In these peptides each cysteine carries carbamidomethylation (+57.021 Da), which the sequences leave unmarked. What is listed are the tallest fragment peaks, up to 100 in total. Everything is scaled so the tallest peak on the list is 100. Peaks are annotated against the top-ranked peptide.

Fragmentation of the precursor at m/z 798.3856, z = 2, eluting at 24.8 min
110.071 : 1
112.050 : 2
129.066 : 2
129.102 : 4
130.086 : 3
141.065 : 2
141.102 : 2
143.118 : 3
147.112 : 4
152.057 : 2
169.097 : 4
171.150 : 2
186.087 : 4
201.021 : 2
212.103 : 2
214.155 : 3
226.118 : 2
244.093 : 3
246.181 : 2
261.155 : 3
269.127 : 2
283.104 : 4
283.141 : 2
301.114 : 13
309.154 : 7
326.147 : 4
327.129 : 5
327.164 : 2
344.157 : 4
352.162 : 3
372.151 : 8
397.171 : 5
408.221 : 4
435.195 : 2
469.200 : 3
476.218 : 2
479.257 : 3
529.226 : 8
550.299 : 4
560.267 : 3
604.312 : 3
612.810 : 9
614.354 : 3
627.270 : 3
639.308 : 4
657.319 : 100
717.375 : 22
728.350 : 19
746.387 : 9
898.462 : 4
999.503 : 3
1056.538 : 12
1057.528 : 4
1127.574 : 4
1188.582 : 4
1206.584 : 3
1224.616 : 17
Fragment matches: {"657.32": "y7", "728.35": "y8", "1224.62": "y14", "301.11": "b4", "1056.54": "y12", "612.81": "y14^2", "372.15": "b5", "397.17": "internal PPSD", "129.10": "y1-H2O", "898.46": "y10", "639.31": "y7-H2O", "186.09": "b3", "169.10": "internal AP", "1127.57": "y13", "147.11": "y1", "344.16": "a5", "283.10": "b4-H2O", "560.27": "y6", "999.50": "y11", "244.09": "internal GAD", "130.09": "y1-NH3", "261.16": "y3", "469.20": "b6", "327.16": "internal PAGT", "129.07": "internal GA", "226.12": "internal PAG", "141.10": "internal AP-CO"}
Top hit: GGADAPAGTVAAPPSDGGK, very strong
PTMs: none
Chemical formula: C66H106N20O26
Monoisotopic mass: 1594.7587 Da
Error: -1.3 ppm
Explained intensity: 67%
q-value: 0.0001
Species: Phaeocystis antarctica
Precursor neutral mass: 1594.757 Da
Residues the ladder does not order: G1-A3, V10-A11, P14-D16

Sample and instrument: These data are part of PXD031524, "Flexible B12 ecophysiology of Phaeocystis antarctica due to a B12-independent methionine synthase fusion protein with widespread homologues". Sample organism: Phaeocystis antarctica. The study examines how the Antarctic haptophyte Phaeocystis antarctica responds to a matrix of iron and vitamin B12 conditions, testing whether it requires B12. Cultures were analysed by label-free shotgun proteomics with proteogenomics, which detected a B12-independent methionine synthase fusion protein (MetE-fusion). Digestion enzyme: trypsin. The spectra were recorded on Q Exactive.